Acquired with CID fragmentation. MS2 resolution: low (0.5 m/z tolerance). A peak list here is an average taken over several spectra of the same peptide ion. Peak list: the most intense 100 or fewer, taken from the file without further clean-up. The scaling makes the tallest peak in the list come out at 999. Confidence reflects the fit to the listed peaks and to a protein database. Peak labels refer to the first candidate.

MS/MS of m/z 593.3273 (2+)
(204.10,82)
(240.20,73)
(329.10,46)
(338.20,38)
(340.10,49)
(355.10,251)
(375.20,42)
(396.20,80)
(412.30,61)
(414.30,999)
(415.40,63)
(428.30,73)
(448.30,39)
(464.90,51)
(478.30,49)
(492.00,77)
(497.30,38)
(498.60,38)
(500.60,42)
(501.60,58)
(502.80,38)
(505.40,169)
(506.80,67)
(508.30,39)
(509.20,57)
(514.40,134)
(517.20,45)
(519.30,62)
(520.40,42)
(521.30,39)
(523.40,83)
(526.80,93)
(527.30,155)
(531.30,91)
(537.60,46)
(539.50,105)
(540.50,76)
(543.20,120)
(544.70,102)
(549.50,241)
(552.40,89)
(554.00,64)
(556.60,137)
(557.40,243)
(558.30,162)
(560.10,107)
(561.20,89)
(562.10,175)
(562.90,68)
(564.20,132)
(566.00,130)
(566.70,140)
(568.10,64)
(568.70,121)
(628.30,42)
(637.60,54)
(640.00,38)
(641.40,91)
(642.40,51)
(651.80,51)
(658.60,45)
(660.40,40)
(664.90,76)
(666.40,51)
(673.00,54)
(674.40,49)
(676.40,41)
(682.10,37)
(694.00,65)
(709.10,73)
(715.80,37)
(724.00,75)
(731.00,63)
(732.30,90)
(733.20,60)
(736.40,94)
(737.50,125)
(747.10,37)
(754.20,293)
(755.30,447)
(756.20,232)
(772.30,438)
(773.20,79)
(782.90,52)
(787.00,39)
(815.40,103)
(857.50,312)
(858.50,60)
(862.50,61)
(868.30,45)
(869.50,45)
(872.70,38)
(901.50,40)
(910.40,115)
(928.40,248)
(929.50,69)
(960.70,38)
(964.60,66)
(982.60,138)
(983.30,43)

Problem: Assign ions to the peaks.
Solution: 204.10 = y(2) | 240.20 = b(3)-H2O | 329.10 = b(4) | 396.20 = y(4)-H2O | 412.30 = b(5)-H2O | 414.30 = y(4) | 415.40 = y(4) isotope | 514.40 = y(10)²⁺ | 527.30 = y(5) | 641.40 = y(6) | 754.20 = b(8)-H2O | 755.30 = b(8)-NH3 | 772.30 = b(8) | 773.20 = b(8) isotope | 857.50 = y(8) | 858.50 = y(8) isotope | 910.40 = y(9)-H2O | 928.40 = y(9) | 929.50 = y(9) isotope | 982.60 = b(10)

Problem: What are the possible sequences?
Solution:
* GTVATDNIPIGK (almost certain)

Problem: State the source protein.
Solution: SET domain and MYND-type zinc finger protein 6 (set6, O94256), residues 17 to 28.

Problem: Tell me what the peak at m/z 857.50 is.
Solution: m/z 857.50: y(8), the last 8 residues (TDNIPIGK), charge 1+.

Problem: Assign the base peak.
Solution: Ion: y(4). m/z: 414.30. Corresponds to the last 4 residues (PIGK), charge 1+.

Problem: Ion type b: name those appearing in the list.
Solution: b4, b8 and b10.